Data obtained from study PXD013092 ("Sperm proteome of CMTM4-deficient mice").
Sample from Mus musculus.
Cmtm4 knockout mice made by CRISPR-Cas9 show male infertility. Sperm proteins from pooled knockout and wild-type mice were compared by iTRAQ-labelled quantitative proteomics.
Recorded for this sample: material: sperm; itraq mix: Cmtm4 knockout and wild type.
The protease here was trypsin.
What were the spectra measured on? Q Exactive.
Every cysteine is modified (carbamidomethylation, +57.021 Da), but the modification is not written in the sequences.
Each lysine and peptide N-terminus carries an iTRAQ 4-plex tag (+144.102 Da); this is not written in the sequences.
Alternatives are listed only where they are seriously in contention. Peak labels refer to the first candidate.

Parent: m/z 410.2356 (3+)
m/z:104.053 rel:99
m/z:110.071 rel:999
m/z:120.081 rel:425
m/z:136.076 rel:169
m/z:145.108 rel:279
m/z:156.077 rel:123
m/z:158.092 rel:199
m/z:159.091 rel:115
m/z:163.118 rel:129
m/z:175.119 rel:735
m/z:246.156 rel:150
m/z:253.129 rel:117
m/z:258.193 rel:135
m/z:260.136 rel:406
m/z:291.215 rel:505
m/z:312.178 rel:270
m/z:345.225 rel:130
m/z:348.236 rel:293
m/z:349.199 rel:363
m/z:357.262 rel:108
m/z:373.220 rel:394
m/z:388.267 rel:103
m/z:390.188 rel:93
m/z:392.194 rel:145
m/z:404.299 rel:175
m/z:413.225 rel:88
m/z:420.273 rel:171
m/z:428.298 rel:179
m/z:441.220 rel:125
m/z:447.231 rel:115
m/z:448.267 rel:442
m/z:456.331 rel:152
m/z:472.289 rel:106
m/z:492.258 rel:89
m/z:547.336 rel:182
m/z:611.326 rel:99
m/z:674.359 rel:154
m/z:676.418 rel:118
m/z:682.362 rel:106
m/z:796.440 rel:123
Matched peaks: y1+ at 175.119, y2+ at 312.178, y3+ at 441.220, y5+ at 611.326, y6+ at 682.362, b2+ at 349.199, b3+ at 448.267, b4+ at 547.336, y1-NH3+ at 158.092, a3+ at 420.273, Imm-H at 110.071, Imm-F at 120.081, intact tag at 145.108
Best hit: GFVVAAVEHR
Posterior probability: 0.99
Lower-ranked matches: none close
Chemical formula: C53[13C]3H89N16[15N]O14
Intensity explained: 49%
Backbone bonds with an ion: 7 of 9
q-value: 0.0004
Source protein: Platelet-activating factor acetylhydrolase 2, cytoplasmic (Pafah2, Q8VDG7)
Residues: 127-136
Species: Mus musculus
Measured neutral mass: 1227.685 Da
Order taken from the database: G1-F2, A6-V7